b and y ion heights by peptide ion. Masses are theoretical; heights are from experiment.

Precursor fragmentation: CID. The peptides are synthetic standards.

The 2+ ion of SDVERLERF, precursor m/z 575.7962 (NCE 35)
166.086 ... 0.4 = y1+
203.066 ... 0.7 = b2+
294.143 ... 0.1 = b5++
302.135 ... 0.7 = b3+
322.187 ... 6.6 = y2+
350.685 ... 0.1 = b6++
360.711 ... 11.9 = y5++
415.206 ... 0.4 = b7++
425.233 ... 1.3 = y6++
431.177 ... 0.6 = b4+
451.230 ... 2.0 = y3+
474.767 ... 100.0 = y7++
493.257 ... 13.0 = b8++
532.280 ... 0.6 = y8++
564.314 ... 4.3 = y4+
587.278 ... 1.8 = b5+
700.362 ... 1.8 = b6+
720.415 ... 0.2 = y5+
829.405 ... 9.1 = b7+
849.458 ... 0.1 = y6+
948.526 ... 0.1 = y7+

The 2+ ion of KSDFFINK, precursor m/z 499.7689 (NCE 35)
147.113 ... 1.9 = y1+
216.134 ... 2.9 = b2+
261.156 ... 13.3 = y2+
261.158 ... 13.3 = y4++
313.153 ... 1.7 = b5++
331.161 ... 10.8 = b3+
369.695 ... 0.5 = b6++
374.240 ... 4.7 = y3+
426.716 ... 0.6 = b7++
435.721 ... 0.3 = y7++
478.230 ... 3.0 = b4+
521.308 ... 7.1 = y4+
625.298 ... 6.6 = b5+
668.377 ... 24.4 = y5+
738.382 ... 23.0 = b6+
783.404 ... 22.9 = y6+
852.425 ... 16.6 = b7+
870.436 ... 100.0 = y7+

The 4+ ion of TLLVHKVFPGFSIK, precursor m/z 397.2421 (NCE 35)
147.113 ... 8.7 = y1+
174.118 ... 6.9 = y3++
215.139 ... 40.6 = b2+
231.487 ... 0.6 = b6+++
247.652 ... 29.2 = y4++
260.197 ... 9.3 = y2+
264.509 ... 0.6 = b7+++
276.163 ... 0.5 = y5++
282.679 ... 1.5 = b5++
313.532 ... 5.6 = b8+++
324.689 ... 22.4 = y6++
328.223 ... 4.2 = b3+
341.539 ... 0.4 = y9+++
345.883 ... 42.7 = b9+++
347.229 ... 90.3 = y3+
387.226 ... 12.6 = y10+++
398.224 ... 0.2 = y7++
420.248 ... 12.3 = y11+++
427.292 ... 3.8 = b4+
442.924 ... 6.9 = b12+++
447.758 ... 2.6 = y8++
469.795 ... 6.5 = b8++
480.618 ... 1.4 = b13+++
494.297 ... 53.3 = y4+
495.638 ... 100.0 = y13+++
511.805 ... 4.8 = y9++
518.321 ... 1.1 = b9++
546.832 ... 91.1 = b10++
551.319 ... 27.5 = y5+
564.350 ... 2.2 = b5+
580.335 ... 19.0 = y10++
620.366 ... 16.0 = b11++
629.869 ... 14.4 = y11++
648.372 ... 9.9 = y6+
663.882 ... 8.6 = b12++
686.411 ... 1.3 = y12++
692.445 ... 0.3 = b6+
791.514 ... 0.4 = b7+
795.440 ... 0.9 = y7+
894.508 ... 0.8 = y8+
938.582 ... 0.4 = b8+
1022.603 ... 0.2 = y9+

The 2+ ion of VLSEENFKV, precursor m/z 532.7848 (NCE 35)
213.160 ... 23.4 = b2+
246.181 ... 4.7 = y2+
254.150 ... 0.1 = y4++
300.192 ... 2.8 = b3+
383.193 ... 0.4 = y6++
393.250 ... 2.3 = y3+
426.709 ... 4.9 = y7++
429.234 ... 1.9 = b4+
474.245 ... 15.0 = b8++
483.251 ... 6.0 = y8++
507.293 ... 3.5 = y4+
558.277 ... 2.2 = b5+
636.335 ... 5.9 = y5+
672.320 ... 1.4 = b6+
765.378 ... 5.8 = y6+
819.388 ... 9.7 = b7+
852.410 ... 100.0 = y7+
947.483 ... 6.8 = b8+
965.494 ... 4.0 = y8+

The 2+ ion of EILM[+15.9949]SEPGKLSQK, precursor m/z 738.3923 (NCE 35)
243.134 ... 4.2 = b2+
275.171 ... 1.6 = y2+
356.218 ... 3.1 = b3+
362.203 ... 12.6 = y3+
379.232 ... 1.1 = y7++
443.753 ... 0.5 = y8++
475.287 ... 13.7 = y4+
487.269 ... 1.1 = y9++
501.252 ... 0.3 = b9++
503.253 ... 4.9 = b4+
560.787 ... 22.4 = y10++
590.285 ... 2.3 = b5+
601.310 ... 0.7 = b11++
603.382 ... 2.3 = y5+
617.329 ... 62.0 = y11++
660.404 ... 3.9 = y6+
665.340 ... 3.4 = b12++
673.871 ... 8.2 = y12++
719.328 ... 12.7 = b6+
757.457 ... 100.0 = y7+
816.381 ... 0.7 = b7+
873.402 ... 0.9 = b8+
886.499 ... 11.8 = y8+
973.531 ... 39.6 = y9+
1001.497 ... 3.0 = b9+
1114.581 ... 10.8 = b10+
1120.567 ... 12.3 = y10+
1201.613 ... 4.9 = b11+
1233.651 ... 4.9 = y11+
1329.672 ... 7.4 = b12+
1346.735 ... 0.4 = y12+

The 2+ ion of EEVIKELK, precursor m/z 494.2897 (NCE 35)
147.113 ... 15.5 = y1+
259.092 ... 41.0 = b2+
259.171 ... 41.0 = y4++
260.197 ... 80.4 = y2+
300.174 ... 0.6 = b5++
315.713 ... 5.8 = y5++
358.161 ... 20.3 = b3+
365.247 ... 30.8 = y6++
389.239 ... 42.2 = y3+
421.237 ... 9.4 = b7++
429.768 ... 36.4 = y7++
471.245 ... 32.5 = b4+
517.334 ... 75.3 = y4+
599.340 ... 5.5 = b5+
630.419 ... 86.0 = y5+
728.383 ... 52.3 = b6+
729.487 ... 100.0 = y6+
841.467 ... 43.1 = b7+
858.529 ... 8.1 = y7+

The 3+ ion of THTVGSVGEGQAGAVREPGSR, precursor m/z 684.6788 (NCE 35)
239.114 ... 16.3 = b2+
248.629 ... 0.1 = b5++
262.151 ... 0.1 = y2+
273.138 ... 0.1 = y5++
292.145 ... 0.1 = b6++
319.172 ... 0.1 = y3+
340.162 ... 3.9 = b3+
351.188 ... 0.2 = y6++
370.190 ... 0.2 = b8++
416.225 ... 9.5 = y4+
434.712 ... 0.2 = b9++
436.241 ... 0.4 = y8++
439.230 ... 1.6 = b4+
463.222 ... 0.1 = b10++
464.752 ... 0.7 = y9++
496.251 ... 1.0 = b5+
527.252 ... 0.5 = b11++
545.268 ... 0.7 = y5+
562.770 ... 0.1 = b12++
564.299 ... 0.3 = y11++
583.283 ... 1.0 = b6+
591.281 ... 0.4 = b13++
592.810 ... 5.9 = y12++
626.799 ... 0.3 = b14++
657.331 ... 1.2 = y13++
676.334 ... 0.7 = b15++
685.842 ... 0.4 = y14++
701.369 ... 0.1 = y6+
735.376 ... 2.6 = y15++
739.373 ... 0.4 = b8+
754.384 ... 0.5 = b16++
778.892 ... 4.5 = y16++
807.403 ... 24.2 = y17++
818.906 ... 4.8 = b17++
856.937 ... 64.7 = y18++
867.432 ... 0.1 = b18++
868.416 ... 1.8 = b9+
871.474 ... 0.1 = y8+
895.943 ... 0.1 = b19++
907.461 ... 100.0 = y19++
925.437 ... 0.2 = b10+
928.496 ... 0.3 = y9+
939.459 ... 0.8 = b20++
999.533 ... 0.1 = y10+
1053.496 ... 0.1 = b11+
1124.533 ... 0.2 = b12+
1127.592 ... 0.1 = y11+
1181.555 ... 0.1 = b13+
1184.613 ... 0.2 = y12+
1252.592 ... 0.1 = b14+
1313.656 ... 0.1 = y13+
1351.660 ... 0.1 = b15+
1370.677 ... 0.1 = y14+
1556.778 ... 0.1 = y16+

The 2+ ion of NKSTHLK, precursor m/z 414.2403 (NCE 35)
147.113 ... 8.6 = y1+
216.116 ... 0.6 = b4++
243.145 ... 14.4 = b2+
260.197 ... 7.7 = y2+
293.171 ... 0.4 = y5++
330.177 ... 4.4 = b3+
341.188 ... 7.3 = b6++
357.219 ... 13.8 = y6++
397.256 ... 100.0 = y3+
431.225 ... 1.9 = b4+
498.303 ... 12.2 = y4+
568.284 ... 13.9 = b5+
585.336 ... 94.8 = y5+
681.368 ... 25.4 = b6+
713.430 ... 2.7 = y6+

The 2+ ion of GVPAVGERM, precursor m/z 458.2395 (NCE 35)
150.058 ... 0.3 = y1+
157.097 ... 0.6 = b2+
254.150 ... 0.2 = b3+
296.150 ... 0.1 = y5++
306.159 ... 1.0 = y2+
325.187 ... 0.9 = b4+
380.195 ... 100.0 = y7++
383.714 ... 1.7 = b8++
424.255 ... 6.8 = b5+
429.729 ... 0.4 = y8++
435.202 ... 0.8 = y3+
481.277 ... 0.7 = b6+
492.223 ... 5.8 = y4+
591.292 ... 1.6 = y5+
610.320 ... 0.3 = b7+
662.329 ... 0.6 = y6+
759.382 ... 4.3 = y7+
766.421 ... 1.4 = b8+
858.450 ... 0.1 = y8+

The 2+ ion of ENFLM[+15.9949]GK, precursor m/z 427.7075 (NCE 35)
147.113 ... 1.6 = y1+
204.134 ... 51.7 = y2+
244.093 ... 5.2 = b2+
306.165 ... 9.7 = y5++
351.170 ... 100.0 = y3+
363.186 ... 1.1 = y6++
391.161 ... 3.8 = b3+
464.254 ... 46.6 = y4+
504.245 ... 0.7 = b4+
611.322 ... 26.1 = y5+
651.281 ... 1.9 = b5+
708.302 ... 0.6 = b6+
725.365 ... 0.5 = y6+

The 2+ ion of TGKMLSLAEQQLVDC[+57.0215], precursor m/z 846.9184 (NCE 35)
287.171 ... 3.1 = b3+
294.075 ... 35.5 = y2+
366.210 ... 0.1 = b7++
393.144 ... 14.1 = y3+
418.212 ... 7.2 = b4+
466.250 ... 0.3 = b9++
506.228 ... 11.9 = y4+
531.296 ... 58.3 = b5+
594.308 ... 3.8 = b11++
618.328 ... 25.5 = b6+
634.286 ... 21.4 = y5+
650.850 ... 11.2 = b12++
700.384 ... 9.1 = b13++
731.412 ... 83.2 = b7+
757.898 ... 92.4 = b14++
762.345 ... 24.6 = y6+
767.884 ... 5.6 = y13++
796.395 ... 1.5 = y14++
802.449 ... 64.3 = b8+
891.388 ... 26.1 = y7+
931.492 ... 38.6 = b9+
962.425 ... 52.7 = y8+
1059.550 ... 34.4 = b10+
1075.509 ... 21.1 = y9+
1162.541 ... 48.5 = y10+
1187.609 ... 32.3 = b11+
1275.625 ... 6.3 = y11+
1300.693 ... 41.3 = b12+
1399.761 ... 100.0 = b13+
1406.665 ... 5.1 = y12+
1514.788 ... 15.2 = b14+
1534.760 ... 0.1 = y13+

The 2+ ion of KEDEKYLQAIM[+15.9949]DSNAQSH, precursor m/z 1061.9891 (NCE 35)
371.167 ... 3.8 = y3+
373.172 ... 14.7 = b3+
442.204 ... 8.1 = y4+
502.214 ... 7.9 = b4+
553.280 ... 0.5 = b9++
556.247 ... 7.8 = y5+
609.264 ... 1.2 = y11++
609.822 ... 1.2 = b10++
630.309 ... 34.5 = b5+
643.279 ... 79.7 = y6+
683.340 ... 0.6 = b11++
747.338 ... 1.4 = y13++
758.306 ... 27.7 = y7+
784.369 ... 1.8 = b13++
793.373 ... 18.5 = b6+
811.386 ... 4.5 = y14++
841.391 ... 42.8 = b14++
875.907 ... 40.8 = y15++
876.909 ... 4.3 = b15++
905.342 ... 62.2 = y8+
906.457 ... 67.6 = b7+
933.420 ... 31.4 = y16++
940.938 ... 17.3 = b16++
984.454 ... 46.3 = b17++
997.942 ... 29.7 = y17++
1018.426 ... 48.1 = y9+
1034.515 ... 81.0 = b8+
1089.463 ... 65.0 = y10+
1105.552 ... 53.5 = b9+
1217.521 ... 18.5 = y11+
1218.636 ... 100.0 = b10+
1330.606 ... 42.9 = y12+
1365.672 ... 17.2 = b11+
1480.699 ... 68.1 = b12+
1493.669 ... 41.6 = y13+
1567.731 ... 7.0 = b13+
1621.764 ... 10.7 = y14+
1681.774 ... 4.9 = b14+
1750.807 ... 25.2 = y15+
1752.811 ... 12.4 = b15+
1865.833 ... 1.1 = y16+
1880.870 ... 14.5 = b16+
1967.901 ... 4.5 = b17+
1994.876 ... 0.5 = y17+